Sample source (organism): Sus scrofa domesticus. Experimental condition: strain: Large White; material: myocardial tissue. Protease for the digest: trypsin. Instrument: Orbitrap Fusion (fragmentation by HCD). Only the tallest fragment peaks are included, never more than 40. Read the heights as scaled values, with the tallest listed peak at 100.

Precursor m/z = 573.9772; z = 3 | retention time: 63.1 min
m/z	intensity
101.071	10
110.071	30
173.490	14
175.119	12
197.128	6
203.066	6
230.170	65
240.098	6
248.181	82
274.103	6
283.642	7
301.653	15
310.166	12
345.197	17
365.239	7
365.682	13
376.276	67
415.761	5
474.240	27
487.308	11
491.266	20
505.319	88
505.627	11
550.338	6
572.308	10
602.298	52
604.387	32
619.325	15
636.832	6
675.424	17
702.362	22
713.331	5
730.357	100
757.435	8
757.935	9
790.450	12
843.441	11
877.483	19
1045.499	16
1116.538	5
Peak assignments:
m/z 101.071: Imm-Q
m/z 203.066: int(SD)
m/z 230.170: whole tag
m/z 274.103: int(SDA)
m/z 345.197: b1+
m/z 376.276: y1+
m/z 474.240: b2+
m/z 487.308: y2-H2O+
m/z 505.319: y2+
m/z 602.298: b3+
m/z 604.387: y3+
m/z 675.424: y4+
m/z 702.362: a4+
m/z 713.331: b4-NH3+
m/z 730.357: b4+
m/z 790.450: y5+
m/z 843.441: b5+
m/z 877.483: y6+
m/z 1045.499: b7+
m/z 1116.538: b8+
Proposed peptide: [TMT6plex]-DEQQISDAVEK[TMT6plex]
Est. probability: 99%
Molecular formula: C67[13C]8H124N16[15N]2O27 | Precursor error: +0.3 ppm | Cleavages seen: 10 of 10 | Observed mass: 1718.910 Da